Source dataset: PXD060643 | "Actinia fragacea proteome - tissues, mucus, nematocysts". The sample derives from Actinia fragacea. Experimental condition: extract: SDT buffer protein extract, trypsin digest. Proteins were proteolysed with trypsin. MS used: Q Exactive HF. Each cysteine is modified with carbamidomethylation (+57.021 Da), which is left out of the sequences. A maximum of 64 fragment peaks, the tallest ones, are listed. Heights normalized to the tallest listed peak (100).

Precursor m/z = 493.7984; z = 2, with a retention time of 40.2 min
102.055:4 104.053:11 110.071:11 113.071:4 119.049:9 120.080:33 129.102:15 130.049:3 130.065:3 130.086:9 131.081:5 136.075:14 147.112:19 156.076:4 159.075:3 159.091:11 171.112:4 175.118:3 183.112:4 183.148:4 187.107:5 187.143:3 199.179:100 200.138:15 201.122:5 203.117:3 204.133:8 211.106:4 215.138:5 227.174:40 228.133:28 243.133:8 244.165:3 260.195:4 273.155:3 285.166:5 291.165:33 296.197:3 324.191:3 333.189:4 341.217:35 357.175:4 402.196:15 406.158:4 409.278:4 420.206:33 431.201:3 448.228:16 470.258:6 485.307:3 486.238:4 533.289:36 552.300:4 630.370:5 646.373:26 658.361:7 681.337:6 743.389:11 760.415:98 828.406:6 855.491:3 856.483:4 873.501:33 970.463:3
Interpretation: ILNLIESGK (0.99)
PTMs: none | Molecular formula: C44H79N11O14 | Theoretical neutral mass: 985.5808 Da | Error: +1.5 ppm | Bonds covered: 8 of 8 | Observed mass: 985.582 Da | Order not fixed by the main ion series: none
Ions assigned: y1 (147.112) | y2 (204.133) | y3 (291.165) | y4 (420.206) | y5 (533.289) | y6 (646.373) | y7 (760.415) | y8 (873.501) | b2 (227.174) | b3 (341.217) | y1-H2O (129.102) | y1-NH3 (130.086) | y2-NH3 (187.107) | y3-H2O (273.155) | y4-H2O (402.196) | y7-NH3 (743.389) | y8-H2O (855.491) | b3-NH3 (324.191) | a2 (199.179) | internal LN-CO (200.138) | internal IE-CO (215.138) | internal LN (228.133) | internal IE (243.133) | internal NLIE (470.258) | immonium E (102.055)